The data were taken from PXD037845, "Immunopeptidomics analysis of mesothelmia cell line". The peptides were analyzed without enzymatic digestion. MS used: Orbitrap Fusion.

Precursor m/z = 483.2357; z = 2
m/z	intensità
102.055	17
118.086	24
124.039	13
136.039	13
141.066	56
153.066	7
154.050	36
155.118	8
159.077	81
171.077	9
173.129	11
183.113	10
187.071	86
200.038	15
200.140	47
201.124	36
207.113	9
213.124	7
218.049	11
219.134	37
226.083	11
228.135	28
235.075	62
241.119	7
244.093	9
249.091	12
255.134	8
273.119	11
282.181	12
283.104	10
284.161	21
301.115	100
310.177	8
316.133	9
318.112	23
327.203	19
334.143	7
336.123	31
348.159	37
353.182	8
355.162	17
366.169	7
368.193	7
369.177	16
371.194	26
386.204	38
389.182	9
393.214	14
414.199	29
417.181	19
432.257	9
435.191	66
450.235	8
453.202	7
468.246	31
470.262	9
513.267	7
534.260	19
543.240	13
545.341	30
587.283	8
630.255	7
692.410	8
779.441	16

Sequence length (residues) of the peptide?
9 amino acid residues.

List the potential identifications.
GENLVSM[+15.9949]TV
How sure: 0.99
Also possible: -

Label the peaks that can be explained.
102.055  E immonium
118.086  y1
159.077  a2
187.071  b2
200.140  int(NL-CO)
201.124  y2-H2O
219.134  y2
226.083  int(EN-H2O)
228.135  int(NL)
235.075  int(SM[+15.9949])
244.093  int(EN)
249.091  int(M[+15.9949]T)
273.119  a3
283.104  b3-H2O
301.115  b3
316.133  int(VSM[+15.9949]-H2O)
318.112  int(SM[+15.9949]T-H2O)
327.203  int(NLV)
334.143  int(VSM[+15.9949])
336.123  int(SM[+15.9949]T)
348.159  y3-H2O
366.169  y3
386.204  a4
414.199  b4
435.191  y4-H2O
453.202  y4
513.267  b5
534.260  y5-H2O

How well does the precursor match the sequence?
Against the calculated m/z of 483.2341, the error is +3.4 ppm.

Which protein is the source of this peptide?
Small nuclear ribonucleoprotein-associated proteins B and B' (SNRPB, P14678), residues 74 to 82; the same sequence is also encoded elsewhere (other genes: 1).

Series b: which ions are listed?
b2, b3, b4 and b5.